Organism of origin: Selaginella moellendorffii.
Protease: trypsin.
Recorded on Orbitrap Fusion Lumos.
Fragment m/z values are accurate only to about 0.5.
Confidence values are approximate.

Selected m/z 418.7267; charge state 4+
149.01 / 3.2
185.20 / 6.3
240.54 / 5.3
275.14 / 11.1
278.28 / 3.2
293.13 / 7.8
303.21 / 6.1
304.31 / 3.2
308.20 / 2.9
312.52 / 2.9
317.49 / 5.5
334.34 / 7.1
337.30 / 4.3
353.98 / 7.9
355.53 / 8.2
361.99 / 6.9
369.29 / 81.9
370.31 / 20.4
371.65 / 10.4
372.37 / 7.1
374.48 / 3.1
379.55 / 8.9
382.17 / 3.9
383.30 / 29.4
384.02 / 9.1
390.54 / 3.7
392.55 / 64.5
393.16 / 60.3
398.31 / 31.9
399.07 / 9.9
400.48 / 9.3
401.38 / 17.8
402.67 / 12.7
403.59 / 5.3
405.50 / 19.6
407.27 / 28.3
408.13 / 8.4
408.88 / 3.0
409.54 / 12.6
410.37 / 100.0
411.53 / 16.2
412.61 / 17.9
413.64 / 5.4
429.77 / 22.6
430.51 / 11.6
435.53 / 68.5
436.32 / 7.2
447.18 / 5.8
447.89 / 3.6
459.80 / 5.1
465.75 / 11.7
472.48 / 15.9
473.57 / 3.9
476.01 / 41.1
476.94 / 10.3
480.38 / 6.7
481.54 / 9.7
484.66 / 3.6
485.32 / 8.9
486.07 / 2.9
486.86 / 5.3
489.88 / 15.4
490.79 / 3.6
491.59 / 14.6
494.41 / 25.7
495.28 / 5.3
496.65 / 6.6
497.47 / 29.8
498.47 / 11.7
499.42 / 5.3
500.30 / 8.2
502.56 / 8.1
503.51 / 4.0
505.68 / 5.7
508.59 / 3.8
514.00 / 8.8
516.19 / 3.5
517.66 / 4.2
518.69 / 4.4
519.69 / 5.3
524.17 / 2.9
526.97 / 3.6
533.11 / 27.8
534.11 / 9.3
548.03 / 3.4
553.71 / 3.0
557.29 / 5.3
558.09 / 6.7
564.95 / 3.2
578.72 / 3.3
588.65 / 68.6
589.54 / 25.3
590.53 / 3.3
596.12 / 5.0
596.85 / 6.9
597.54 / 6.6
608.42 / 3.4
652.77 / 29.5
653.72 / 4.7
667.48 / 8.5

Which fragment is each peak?
y(3) = 369.29; y(4) = 497.47; b(8)^2 = 410.37; b(11)^2 = 588.65; b(12)^2 = 652.77; b(12)^3 = 435.53; y(8)^2 or b(9)^2 = 476.01; y(3) isotope = 370.31; y(4) isotope = 498.47

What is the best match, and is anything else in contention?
{"SARPPGRPMPQQPPR": "85%", "anything else": "15%"}

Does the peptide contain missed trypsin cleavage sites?
The peptide contains none.